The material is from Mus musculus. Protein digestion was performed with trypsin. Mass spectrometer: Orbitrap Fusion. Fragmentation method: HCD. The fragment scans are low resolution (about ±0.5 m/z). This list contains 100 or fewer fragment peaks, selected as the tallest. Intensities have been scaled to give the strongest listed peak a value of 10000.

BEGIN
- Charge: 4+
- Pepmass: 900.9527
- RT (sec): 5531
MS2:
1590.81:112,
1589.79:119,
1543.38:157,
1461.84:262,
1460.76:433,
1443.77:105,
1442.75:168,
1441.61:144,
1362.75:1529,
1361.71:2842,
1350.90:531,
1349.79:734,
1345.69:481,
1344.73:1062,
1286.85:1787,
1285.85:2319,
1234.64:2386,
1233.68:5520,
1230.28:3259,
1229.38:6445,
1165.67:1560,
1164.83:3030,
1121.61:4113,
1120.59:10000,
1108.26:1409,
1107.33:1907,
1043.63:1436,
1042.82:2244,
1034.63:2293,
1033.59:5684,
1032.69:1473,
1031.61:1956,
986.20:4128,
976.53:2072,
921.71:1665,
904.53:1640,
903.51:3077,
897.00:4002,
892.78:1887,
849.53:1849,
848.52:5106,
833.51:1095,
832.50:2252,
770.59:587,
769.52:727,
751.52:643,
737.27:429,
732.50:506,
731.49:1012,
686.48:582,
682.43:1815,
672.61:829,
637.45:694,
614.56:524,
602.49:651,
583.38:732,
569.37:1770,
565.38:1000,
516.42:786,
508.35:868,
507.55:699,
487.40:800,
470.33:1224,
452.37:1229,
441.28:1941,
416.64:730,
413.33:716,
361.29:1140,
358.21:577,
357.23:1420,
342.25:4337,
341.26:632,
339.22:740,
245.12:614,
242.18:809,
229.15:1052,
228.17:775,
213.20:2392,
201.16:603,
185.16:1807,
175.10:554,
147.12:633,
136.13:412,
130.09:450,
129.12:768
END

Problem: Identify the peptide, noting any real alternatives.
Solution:
  RALEQQVEEMRTQLEELEDELQATEDAKLR | high, 99%

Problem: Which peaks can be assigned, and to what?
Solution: 129.12 -> a1, 175.10 -> y1, 228.17 -> b2, 341.26 -> b3, 413.33 -> b7 2+, 452.37 -> b4-H2O or y8 2+, 470.33 -> b4, 487.40 -> y4, 516.42 -> y9 2+, 602.49 -> y5, 637.45 -> y11 2+, 731.49 -> y6, 732.50 -> y6 isotope, 832.50 -> y7, 833.51 -> y7 isotope, 903.51 -> y8, 904.53 -> y8 isotope, 921.71 -> b15 2+, 986.20 -> b16 2+, 1031.61 -> y9, 1032.69 -> y9 isotope, 1033.59 -> b17-H2O 2+, 1042.82 -> b17 2+, 1107.33 -> b18 2+ or y19-H2O 2+, 1164.83 -> b19 2+, 1229.38 -> b20 2+, 1285.85 -> b21 2+, 1349.79 -> b22 2+

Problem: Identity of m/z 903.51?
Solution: The peak at m/z 903.51 is y8: the last 8 residues (ATEDAKLR), charge 1+.

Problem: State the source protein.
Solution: Myosin-10 (Myh10, Q61879), residues 1535 to 1564.